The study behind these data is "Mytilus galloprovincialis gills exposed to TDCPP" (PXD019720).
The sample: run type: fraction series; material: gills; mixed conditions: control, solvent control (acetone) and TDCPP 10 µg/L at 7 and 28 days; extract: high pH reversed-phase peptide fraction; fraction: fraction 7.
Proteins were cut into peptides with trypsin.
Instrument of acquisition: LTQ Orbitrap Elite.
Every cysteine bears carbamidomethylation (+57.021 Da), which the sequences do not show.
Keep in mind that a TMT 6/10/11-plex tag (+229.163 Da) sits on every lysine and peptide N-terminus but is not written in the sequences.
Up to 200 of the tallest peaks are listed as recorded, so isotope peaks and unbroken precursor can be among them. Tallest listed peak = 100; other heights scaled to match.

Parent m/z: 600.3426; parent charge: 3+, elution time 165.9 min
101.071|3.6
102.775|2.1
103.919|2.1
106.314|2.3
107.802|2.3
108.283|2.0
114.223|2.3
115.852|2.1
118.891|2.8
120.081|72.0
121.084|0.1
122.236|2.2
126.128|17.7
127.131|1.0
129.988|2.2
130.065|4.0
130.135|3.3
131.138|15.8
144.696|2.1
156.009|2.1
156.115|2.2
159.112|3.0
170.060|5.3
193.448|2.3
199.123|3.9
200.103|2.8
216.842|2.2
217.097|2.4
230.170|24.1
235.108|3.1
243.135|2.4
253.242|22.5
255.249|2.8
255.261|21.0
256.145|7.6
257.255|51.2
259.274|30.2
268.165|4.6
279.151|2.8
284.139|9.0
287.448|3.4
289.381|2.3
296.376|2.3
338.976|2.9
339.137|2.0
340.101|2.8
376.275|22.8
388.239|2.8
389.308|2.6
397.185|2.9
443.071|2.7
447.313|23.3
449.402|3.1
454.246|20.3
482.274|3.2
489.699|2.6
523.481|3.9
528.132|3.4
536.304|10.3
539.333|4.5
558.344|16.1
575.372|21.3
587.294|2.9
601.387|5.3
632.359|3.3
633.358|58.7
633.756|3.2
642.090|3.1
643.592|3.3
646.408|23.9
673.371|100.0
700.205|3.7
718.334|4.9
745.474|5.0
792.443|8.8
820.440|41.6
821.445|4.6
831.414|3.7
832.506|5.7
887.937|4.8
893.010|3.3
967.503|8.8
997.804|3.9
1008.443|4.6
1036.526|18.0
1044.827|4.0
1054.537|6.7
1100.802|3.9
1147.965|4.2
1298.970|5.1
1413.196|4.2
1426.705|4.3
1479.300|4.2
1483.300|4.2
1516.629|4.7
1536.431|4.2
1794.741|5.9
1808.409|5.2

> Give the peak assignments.
376.275 y1
447.313 y2
575.372 y3
646.408 y4
745.474 y5
832.506 y6
388.239 b2
558.344 b4
673.371 b5
820.440 b6
967.503 b7
1054.537 b8
1036.526 b8-H2O
792.443 a6
200.103 internal AQ
217.097 internal FS-H2O
235.108 internal FS
101.071 imm. Q
120.081 imm. F
230.170 whole tag
126.128 reporter ion
127.131 reporter ion
130.135 reporter ion
131.138 reporter ion
121.084 imm. F iso1
821.445 b6 iso1

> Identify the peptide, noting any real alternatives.
SAGLDFFSVAQAK (0.99)

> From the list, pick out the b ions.
b2, b4, b5, b6, b7 and b8.

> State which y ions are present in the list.
y1, y2, y3, y4, y5 and y6.

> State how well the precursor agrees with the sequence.
Error in ppm: +1.6 (calculated m/z 600.3416).